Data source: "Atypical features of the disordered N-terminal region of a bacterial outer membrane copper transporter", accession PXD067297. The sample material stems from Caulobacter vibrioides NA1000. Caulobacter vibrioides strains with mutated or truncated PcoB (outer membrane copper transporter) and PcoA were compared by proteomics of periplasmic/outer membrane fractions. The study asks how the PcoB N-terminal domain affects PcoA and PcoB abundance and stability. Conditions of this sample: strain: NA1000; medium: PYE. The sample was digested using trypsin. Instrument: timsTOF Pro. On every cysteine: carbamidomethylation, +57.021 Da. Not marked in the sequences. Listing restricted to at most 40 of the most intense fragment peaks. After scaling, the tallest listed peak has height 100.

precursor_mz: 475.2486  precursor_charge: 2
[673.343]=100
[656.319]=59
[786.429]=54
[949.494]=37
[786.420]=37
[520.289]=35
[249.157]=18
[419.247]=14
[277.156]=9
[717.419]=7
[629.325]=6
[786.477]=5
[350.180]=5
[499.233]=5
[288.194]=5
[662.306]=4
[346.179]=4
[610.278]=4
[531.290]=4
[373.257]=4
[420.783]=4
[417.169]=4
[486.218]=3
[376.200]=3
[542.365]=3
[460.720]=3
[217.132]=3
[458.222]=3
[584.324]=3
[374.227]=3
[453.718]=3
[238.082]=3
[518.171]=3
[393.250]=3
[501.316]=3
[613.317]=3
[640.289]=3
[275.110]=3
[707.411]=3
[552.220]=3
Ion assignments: y3 +MIR = 419.247, y4 +T = 520.289, y5 +H(ox) = 673.343, y6 +L = 786.429, b2 +YL = 277.156, b5 +H(ox)TM = 662.306, y5-NH3 = 656.319, a2 = 249.157, prec = 949.494, int TMI = 346.179, int LH(ox)TM = 499.233
Best match: YLH(ox)TMIR 55% / YLHTM(ox)IR 20%
Measured neutral mass: 948.483 Da